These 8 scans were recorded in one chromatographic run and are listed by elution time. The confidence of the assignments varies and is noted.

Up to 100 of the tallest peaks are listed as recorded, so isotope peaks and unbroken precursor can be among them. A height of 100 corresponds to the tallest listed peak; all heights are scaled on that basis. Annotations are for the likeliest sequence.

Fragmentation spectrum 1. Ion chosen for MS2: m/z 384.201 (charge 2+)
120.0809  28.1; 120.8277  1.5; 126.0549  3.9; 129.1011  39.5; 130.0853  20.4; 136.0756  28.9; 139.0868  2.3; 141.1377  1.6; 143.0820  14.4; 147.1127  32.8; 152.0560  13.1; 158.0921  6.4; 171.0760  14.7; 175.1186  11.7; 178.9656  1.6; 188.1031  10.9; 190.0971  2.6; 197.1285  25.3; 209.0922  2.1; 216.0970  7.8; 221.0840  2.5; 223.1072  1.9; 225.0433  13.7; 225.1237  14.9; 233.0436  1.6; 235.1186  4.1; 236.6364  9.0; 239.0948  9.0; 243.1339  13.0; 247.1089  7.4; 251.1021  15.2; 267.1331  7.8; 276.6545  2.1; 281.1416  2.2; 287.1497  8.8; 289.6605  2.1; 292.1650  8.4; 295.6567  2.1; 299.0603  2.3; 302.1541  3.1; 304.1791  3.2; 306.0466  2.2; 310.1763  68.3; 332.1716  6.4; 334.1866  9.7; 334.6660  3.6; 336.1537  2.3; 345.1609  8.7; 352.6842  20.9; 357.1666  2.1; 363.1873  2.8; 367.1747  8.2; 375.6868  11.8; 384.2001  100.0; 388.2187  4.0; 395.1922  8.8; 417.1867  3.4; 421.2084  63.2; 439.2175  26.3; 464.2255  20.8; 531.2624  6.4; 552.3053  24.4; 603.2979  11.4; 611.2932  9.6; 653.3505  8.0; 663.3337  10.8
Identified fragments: none
Candidate sequences: unknown

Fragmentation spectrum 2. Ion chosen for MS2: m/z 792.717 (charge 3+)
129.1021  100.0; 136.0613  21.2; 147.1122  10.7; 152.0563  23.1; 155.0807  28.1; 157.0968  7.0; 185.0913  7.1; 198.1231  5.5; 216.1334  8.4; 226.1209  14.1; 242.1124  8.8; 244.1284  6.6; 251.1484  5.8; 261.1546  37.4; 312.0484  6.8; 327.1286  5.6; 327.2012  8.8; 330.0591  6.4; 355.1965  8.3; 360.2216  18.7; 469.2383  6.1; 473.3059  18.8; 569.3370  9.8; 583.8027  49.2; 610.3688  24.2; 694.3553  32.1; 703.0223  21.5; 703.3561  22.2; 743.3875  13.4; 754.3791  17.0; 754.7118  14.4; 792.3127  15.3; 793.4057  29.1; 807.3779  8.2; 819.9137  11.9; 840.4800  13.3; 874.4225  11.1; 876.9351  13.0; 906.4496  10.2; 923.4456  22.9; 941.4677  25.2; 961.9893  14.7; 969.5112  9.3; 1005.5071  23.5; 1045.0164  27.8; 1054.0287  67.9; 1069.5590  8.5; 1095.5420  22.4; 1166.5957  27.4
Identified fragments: none
Candidate sequences: unidentified

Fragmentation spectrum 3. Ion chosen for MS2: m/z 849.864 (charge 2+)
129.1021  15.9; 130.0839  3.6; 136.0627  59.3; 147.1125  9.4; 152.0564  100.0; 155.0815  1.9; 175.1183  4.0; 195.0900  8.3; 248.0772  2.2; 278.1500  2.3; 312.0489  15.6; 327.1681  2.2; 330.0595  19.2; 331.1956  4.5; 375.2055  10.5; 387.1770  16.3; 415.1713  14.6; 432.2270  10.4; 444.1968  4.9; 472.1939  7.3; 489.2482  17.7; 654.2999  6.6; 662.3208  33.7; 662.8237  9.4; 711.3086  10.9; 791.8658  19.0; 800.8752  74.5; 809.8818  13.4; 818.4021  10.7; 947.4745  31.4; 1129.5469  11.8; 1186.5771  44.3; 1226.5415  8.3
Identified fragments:
- y1 +K, 147.1125
- y2 +M, 278.1500
- y3 +P, 375.2055
- y4 +G, 432.2270
- y5 +G, 489.2482
- y8 +ESL, 818.4021
- y13^2+, 711.3086
- b4, 415.1713
- b5 +G, 472.1939
- y1-H2O, 129.1021
- y1-NH3, 130.0839
- y11-H3PO4, 1129.5469
- y12-H3PO4, 1186.5771
- y13-H3PO4^2+, 662.3208
- b7-H3PO4, 654.2999
- b13-H3PO4, 1226.5415
- a4, 387.1770
- a5, 444.1968
- precursor-H3PO4^2+, 800.8752
- int(GP), 155.0815
- y13-H3PO4^2+ M+1, 662.8237
Candidate sequences:
1. GGYHGS[Phospho]LEESLGGPMK 0.95
Elemental formula: C69H108N19O27PS | Order not fixed by the main ion series: G1-Y3, S6-E8, E9-L11

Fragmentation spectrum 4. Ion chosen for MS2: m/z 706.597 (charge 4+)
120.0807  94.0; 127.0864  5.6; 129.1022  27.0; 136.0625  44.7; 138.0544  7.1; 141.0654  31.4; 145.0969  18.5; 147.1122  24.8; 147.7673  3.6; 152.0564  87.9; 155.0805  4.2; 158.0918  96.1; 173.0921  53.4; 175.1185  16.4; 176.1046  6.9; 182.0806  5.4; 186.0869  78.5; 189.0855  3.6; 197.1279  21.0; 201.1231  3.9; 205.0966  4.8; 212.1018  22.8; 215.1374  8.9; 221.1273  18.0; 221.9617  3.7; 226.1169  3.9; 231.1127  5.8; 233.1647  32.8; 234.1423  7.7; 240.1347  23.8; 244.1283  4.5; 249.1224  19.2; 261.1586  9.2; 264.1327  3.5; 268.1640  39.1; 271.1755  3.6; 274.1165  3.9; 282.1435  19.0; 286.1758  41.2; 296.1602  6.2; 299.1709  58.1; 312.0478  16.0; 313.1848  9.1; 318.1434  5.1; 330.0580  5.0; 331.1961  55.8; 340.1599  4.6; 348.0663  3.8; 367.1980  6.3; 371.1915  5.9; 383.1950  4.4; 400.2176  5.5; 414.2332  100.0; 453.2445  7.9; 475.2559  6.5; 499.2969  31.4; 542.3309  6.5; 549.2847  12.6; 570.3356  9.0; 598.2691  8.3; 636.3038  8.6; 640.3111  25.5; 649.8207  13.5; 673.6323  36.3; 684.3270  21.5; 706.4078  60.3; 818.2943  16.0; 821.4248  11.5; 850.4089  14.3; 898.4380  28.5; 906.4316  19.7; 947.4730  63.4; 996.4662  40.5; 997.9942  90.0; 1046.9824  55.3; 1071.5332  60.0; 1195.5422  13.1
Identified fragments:
- y1 +K, 147.1122
- y2 +S, 234.1423
- y3 +P, 331.1961
- y10^2+, 598.2691
- y18^2+, 996.4662
- y19^2+ +T, 1046.9824
- b2 +NA, 186.0869
- b3 +L, 299.1709
- b4 +T, 400.2176
- y1-H2O, 129.1022
- y3-H2O, 313.1848
- y4-H3PO4, 414.2332
- y5-H3PO4, 542.3309
- y10-H3PO4^2+, 549.2847
- y18-H3PO4^2+, 947.4730
- y19-H3PO4^2+, 997.9942
- y20-H3PO4^2+, 1071.5332
- b3-NH3, 282.1435
- b4-NH3, 383.1950
- b5-H2O, 453.2445
- a2, 158.0918
- a3, 271.1755
- int(TA-CO), 145.0969
- int(TA-H2O), 155.0805
- int(TA), 173.0921
- int(TS), 189.0855
- int(LT-H2O), 197.1279
- int(PN), 212.1018
- int(LT), 215.1374
- int(FT-CO), 221.1273
- int(QP), 226.1169
- int(FT-H2O), 231.1127
- int(LF-CO), 233.1647
- int(DK), 244.1283
- int(FT), 249.1224
- int(LF), 261.1586
- int(ALT-H2O), 268.1640
- int(ALT), 286.1758
- int(QPN), 340.1599
- int(PNTQDK), 684.3270
- imm F, 120.0807
Candidate sequences:
1. NALTALFTSSGRPPSQPNTQDKT[Phospho]PSK 0.85
Elemental formula: C117H192N35O44P | Order not fixed by the main ion series: N1-A2, A5-F7, S9-Q16, P17-T23

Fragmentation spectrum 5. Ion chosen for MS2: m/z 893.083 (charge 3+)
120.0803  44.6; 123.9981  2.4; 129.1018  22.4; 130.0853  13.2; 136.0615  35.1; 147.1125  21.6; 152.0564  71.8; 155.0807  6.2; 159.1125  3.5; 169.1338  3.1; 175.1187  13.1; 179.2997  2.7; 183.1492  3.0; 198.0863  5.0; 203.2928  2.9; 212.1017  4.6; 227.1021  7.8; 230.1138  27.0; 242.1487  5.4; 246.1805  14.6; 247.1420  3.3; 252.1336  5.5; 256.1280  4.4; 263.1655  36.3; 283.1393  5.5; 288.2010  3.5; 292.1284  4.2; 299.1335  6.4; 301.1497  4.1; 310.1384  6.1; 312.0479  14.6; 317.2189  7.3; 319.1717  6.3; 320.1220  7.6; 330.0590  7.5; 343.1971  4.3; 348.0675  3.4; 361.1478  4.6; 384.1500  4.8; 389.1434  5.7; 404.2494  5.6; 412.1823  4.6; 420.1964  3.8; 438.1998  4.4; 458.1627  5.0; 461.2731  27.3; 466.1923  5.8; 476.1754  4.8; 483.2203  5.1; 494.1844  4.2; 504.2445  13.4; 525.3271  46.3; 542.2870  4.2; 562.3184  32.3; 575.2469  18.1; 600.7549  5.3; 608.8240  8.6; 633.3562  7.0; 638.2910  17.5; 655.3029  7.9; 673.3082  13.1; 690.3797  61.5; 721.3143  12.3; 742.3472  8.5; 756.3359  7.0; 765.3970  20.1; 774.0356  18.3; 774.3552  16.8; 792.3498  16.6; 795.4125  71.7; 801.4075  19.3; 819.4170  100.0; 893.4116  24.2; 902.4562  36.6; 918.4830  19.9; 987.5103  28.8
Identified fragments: none
Candidate sequences: none found

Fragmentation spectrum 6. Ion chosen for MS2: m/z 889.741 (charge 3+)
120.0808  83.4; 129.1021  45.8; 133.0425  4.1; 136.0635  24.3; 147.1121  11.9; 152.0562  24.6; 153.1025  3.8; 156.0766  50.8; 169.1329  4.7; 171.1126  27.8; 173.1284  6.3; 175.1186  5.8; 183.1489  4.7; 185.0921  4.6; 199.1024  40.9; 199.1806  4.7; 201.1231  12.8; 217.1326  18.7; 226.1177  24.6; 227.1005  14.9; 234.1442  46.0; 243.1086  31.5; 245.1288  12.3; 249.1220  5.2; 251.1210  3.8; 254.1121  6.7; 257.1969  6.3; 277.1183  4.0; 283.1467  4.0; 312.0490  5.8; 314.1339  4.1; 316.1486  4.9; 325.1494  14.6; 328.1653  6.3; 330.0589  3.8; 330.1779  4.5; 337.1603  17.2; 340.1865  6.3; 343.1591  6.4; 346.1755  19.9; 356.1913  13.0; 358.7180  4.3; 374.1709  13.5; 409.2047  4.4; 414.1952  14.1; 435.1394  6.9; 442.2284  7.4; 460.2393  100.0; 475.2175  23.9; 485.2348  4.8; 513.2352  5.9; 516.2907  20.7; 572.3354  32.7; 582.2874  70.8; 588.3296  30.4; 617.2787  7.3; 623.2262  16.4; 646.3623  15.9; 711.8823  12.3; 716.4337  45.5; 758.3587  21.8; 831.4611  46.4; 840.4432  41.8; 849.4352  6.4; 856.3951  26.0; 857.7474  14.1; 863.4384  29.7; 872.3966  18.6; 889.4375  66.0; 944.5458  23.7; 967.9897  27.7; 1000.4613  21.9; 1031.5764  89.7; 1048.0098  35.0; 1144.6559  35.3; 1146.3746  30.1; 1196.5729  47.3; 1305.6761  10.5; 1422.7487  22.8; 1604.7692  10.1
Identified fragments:
- y1 +K, 147.1121
- y2 +S, 234.1442
- y4 +PE, 460.2393
- y5 +K, 588.3296
- y6 +K, 716.4337
- y6^2+, 358.7180
- y7 +D, 831.4611
- y8 +L, 944.5458
- y9 +S, 1031.5764
- y9^2+, 516.2907
- y10 +L, 1144.6559
- y11^2+ +F, 646.3623
- y12 +M, 1422.7487
- y12^2+, 711.8823
- b3 +TPF, 346.1755
- b4 +E, 475.2175
- b9, 1146.3746
- y1-H2O, 129.1021
- y4-H2O, 442.2284
- y17-H3PO4^2+, 967.9897
- y18-H3PO4^2+, 1048.0098
- b3-H2O, 328.1653
- a2, 171.1126
- int(LS-CO), 173.1284
- int(LS), 201.1231
- int(PF-CO), 217.1326
- int(PE), 227.1005
- int(PF), 245.1288
- int(FE-CO), 249.1220
- int(KK), 257.1969
- int(FE), 277.1183
- int(PES), 314.1339
- int(SEV), 316.1486
- int(PFE), 374.1709
- imm F, 120.0808
- imm C(cam), 133.0425
Candidate sequences:
1. TPFEC[Carbamidomethyl]S[Phospho]QSEVMFLSLDKKPESK 0.50
2. TPFEC[Carbamidomethyl]SQS[Phospho]EVMFLSLDKKPESK 0.45
The site of the modification is ambiguous.

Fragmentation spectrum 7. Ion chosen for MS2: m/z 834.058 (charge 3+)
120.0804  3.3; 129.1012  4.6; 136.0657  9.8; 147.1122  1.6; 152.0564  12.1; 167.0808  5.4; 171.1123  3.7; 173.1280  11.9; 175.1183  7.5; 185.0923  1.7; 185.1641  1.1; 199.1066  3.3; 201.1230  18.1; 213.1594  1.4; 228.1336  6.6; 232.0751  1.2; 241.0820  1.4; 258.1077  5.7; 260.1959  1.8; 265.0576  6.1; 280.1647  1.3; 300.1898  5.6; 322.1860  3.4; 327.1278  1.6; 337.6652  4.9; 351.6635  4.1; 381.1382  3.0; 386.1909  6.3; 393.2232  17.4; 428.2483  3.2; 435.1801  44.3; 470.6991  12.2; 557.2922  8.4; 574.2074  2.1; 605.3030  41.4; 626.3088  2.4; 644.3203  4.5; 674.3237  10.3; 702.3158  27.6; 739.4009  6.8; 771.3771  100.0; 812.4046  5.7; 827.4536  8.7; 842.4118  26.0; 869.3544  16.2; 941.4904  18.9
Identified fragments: none
Candidate sequences: no peptide assigned

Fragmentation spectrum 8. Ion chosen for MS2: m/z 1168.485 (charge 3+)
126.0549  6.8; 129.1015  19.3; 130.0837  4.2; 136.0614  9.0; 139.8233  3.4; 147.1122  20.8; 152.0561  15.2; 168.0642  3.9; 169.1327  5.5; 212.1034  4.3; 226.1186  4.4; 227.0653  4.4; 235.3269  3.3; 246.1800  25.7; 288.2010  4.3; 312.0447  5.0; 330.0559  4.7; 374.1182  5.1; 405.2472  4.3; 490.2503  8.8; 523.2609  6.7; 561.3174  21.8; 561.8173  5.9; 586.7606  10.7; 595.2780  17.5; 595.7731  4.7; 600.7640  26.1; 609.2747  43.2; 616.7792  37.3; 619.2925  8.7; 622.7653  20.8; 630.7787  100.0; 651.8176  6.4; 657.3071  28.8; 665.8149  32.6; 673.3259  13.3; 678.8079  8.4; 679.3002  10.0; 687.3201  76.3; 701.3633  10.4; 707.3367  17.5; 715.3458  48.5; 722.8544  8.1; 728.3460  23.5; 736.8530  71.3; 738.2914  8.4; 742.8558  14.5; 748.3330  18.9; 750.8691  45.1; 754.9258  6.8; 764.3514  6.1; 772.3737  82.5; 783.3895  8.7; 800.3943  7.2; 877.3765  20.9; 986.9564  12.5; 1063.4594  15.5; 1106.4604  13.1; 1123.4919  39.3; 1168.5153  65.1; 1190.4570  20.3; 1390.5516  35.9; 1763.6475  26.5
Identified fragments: none
Candidate sequences: unknown

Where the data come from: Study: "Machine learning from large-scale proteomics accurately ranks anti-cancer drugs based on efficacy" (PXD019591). Species: Homo sapiens. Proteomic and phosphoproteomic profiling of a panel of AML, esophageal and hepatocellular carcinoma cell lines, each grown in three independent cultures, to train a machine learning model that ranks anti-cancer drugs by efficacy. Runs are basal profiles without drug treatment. Sample details: material: cancer cell line. The proteins had been digested by trypsin. Acquired on Q Exactive Plus.